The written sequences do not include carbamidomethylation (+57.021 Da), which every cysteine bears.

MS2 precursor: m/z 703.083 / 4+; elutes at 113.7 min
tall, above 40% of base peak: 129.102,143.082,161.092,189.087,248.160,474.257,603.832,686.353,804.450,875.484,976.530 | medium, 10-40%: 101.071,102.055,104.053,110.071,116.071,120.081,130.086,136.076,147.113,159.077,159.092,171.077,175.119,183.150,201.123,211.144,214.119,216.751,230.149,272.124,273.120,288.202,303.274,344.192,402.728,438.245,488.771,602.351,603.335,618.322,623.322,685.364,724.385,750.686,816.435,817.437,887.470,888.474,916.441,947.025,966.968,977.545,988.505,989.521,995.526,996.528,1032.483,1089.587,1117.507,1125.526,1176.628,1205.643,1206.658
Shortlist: {"TSTGNVWMTHEEMESLTATTKPETK": 0.99}
Theoretical neutral mass: 2808.2946 Da
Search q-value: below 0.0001
Source protein: Liprin-alpha-3 (PPFIA3, O75145)
Protein's organism: Homo sapiens
Observed mass: 2808.303 Da
Interpreted peaks:
102.06: imm E
104.05: imm M
110.07: imm H
116.07: y2-NH3++
129.10: y1-H2O
130.09: y1-NH3
147.11: y1
159.08: int TG
159.09: imm W
161.09: a2
171.08: b2-H2O
189.09: b2
201.12: int SL
214.12: int NV
230.15: y2-H2O
248.16: y2
272.12: b3-H2O
273.12: int TGN
402.73: y7++
438.25: y8++
474.26: y4
488.77: y9++
602.35: y5
750.69: y19+++
804.45: y7
875.48: y8
916.44: y16++
966.97: y17++
976.53: y9
1032.48: y18++
1125.53: y19++

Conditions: This one is from Homo sapiens. Sample conditions: material: brain tissue; clinical group: idiopathic Parkinson's disease. Cleavage enzyme: trypsin. Acquired on Q Exactive HF with HCD.